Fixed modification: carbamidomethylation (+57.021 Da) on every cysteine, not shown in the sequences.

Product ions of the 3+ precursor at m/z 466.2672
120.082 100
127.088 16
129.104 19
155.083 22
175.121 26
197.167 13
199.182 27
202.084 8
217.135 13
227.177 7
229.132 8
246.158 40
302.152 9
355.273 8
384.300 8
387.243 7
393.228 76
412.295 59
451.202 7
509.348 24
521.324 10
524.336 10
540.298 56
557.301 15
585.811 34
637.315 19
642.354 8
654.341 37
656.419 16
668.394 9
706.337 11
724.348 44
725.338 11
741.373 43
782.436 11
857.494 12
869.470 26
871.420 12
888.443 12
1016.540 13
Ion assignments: 175.121 is y1; 246.158 is y2; 393.228 is y3; 540.298 is y4; 654.341 is y5; 741.373 is y6; 888.443 is y7; 355.273 is b3; 412.295 is b4; 509.348 is b5; 656.419 is b6; 857.494 is b8; 229.132 is y2-NH3; 637.315 is y5-NH3; 724.348 is y6-NH3; 871.420 is y7-NH3; 384.300 is a4; 127.088 is internal GP-CO; 155.083 is internal GP; 199.182 is internal IL-CO; 202.084 is internal SN; 227.177 is internal IL; 302.152 is internal GPF; 120.082 is imm. F
Best hit: KILGPFSNFFAR (prob. 0.99)
Mods: none
Calculated monoisotopic mass: 1395.7663 Da
Error: +9.6 ppm
Bond coverage: 9 of 11
Source protein: TBC1 domain family member 14 (TBC1D14, Q9P2M4)
Taxon: Homo sapiens
Neutral mass: 1395.780 Da
Stretches of unproven order: K1-L3

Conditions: The sample comes from Homo sapiens. Fragmentation method: HCD.